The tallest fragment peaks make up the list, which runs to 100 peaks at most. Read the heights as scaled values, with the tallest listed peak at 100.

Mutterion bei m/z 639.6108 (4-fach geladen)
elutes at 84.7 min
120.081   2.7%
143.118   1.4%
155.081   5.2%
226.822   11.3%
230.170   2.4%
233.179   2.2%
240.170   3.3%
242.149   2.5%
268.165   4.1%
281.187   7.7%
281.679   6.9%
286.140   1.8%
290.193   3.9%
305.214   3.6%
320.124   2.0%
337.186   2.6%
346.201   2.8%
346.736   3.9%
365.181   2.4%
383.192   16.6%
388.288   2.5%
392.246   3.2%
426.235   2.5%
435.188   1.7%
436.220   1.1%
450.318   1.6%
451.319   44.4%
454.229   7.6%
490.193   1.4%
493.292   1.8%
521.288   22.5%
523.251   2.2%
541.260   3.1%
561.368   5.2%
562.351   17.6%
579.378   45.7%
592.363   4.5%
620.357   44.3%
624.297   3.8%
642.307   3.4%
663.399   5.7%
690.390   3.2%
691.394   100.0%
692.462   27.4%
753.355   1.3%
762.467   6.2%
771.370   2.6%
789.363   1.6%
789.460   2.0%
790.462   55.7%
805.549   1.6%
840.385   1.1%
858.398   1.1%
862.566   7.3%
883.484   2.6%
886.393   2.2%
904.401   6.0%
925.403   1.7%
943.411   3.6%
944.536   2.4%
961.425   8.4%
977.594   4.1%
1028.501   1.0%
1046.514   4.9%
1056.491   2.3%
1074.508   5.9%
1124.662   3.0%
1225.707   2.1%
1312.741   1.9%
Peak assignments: 451.319 [y1 +K(tmtpro)]; 579.378 [y2 +Q]; 290.193 [y2²⁺]; 692.462 [y3 +I]; 346.736 [y3²⁺]; 805.549 [y4 +I]; 862.566 [y5 +G]; 977.594 [y6 +D]; 1124.662 [y7 +F]; 1225.707 [y8 +T]; 1312.741 [y9 +S]; 883.484 [y14²⁺]; 392.246 [b1 +(tmtpro)-S]; 521.288 [b2 +E]; 620.357 [b3 +V]; 691.394 [b4 +A]; 790.462 [b5 +V]; 944.536 [b7 +PG]; 561.368 [y2-H2O]; 562.351 [y2-NH3]; 281.679 [y2-NH3²⁺]; 493.292 [a2]; 592.363 [a3]; 663.399 [a4]; 762.467 [a5]; 155.081 [internal PG]; 242.149 [internal IQ]; 268.165 [internal AVP]; 286.140 [internal GID]; 320.124 [internal FDG]; 383.192 [internal PGID]; 454.229 [internal PGIDA]; 541.260 [internal PGIDAS]; 120.081 [Imm-F]; 305.214 [whole tag]
Possible peptides:
* (tmtpro)-SEVAVPGIDASTFDGIIQK(tmtpro) - 0.99
Precursor mass error: +0.1 ppm; Bonds covered: 15 of 18; Observed mass: 2554.414 Da; Residues whose order the peaks leave open: P6-G7, I8-A10

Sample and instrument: The protease here was trypsin. The data come from Orbitrap Fusion Lumos.